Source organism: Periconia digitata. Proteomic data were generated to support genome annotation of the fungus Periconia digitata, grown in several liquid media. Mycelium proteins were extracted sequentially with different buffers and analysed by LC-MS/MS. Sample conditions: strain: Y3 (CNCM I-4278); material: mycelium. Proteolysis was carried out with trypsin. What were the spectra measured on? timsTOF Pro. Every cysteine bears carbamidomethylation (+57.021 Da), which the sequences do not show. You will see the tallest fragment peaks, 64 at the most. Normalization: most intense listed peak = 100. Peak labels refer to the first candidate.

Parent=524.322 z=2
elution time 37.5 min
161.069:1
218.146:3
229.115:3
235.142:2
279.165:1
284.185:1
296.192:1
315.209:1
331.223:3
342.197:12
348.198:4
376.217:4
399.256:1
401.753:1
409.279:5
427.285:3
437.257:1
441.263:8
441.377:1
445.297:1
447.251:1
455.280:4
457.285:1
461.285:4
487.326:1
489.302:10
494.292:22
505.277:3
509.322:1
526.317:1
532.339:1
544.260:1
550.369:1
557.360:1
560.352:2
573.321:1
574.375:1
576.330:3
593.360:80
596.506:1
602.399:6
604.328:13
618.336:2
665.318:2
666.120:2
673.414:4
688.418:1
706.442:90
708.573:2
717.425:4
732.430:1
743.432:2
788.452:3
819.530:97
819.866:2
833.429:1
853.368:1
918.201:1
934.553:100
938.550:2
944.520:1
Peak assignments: 218.146 [y2], 229.115 [b2], 342.197 [b3], 376.217 [int(LVY)], 401.753 [y7-17(2+)], 427.285 [a4], 441.263 [int(DLLV)], 455.280 [b4], 489.302 [int(LLVY)], 494.292 [y4], 576.330 [y5-17], 593.360 [y5], 706.442 [y6], 717.425 [b6], 819.530 [y7], 934.553 [y8]
Top hit: LDLLVYIAK (confident)
Modifications: none | Elemental formula: C51H86N10O13 | Calculated mass: 1046.6376 Da | Share of listed intensity explained: 82% | Bonds covered: 7 of 8 | From protein: Glyceraldehyde-3-phosphate dehydrogenase (PDIGIT_LOCUS4176, A0A9W4U990) | Protein positions: 324-332 | Organism: Periconia digitata | Precursor neutral mass: 1046.629 Da | Termini: one end was not made by the enzyme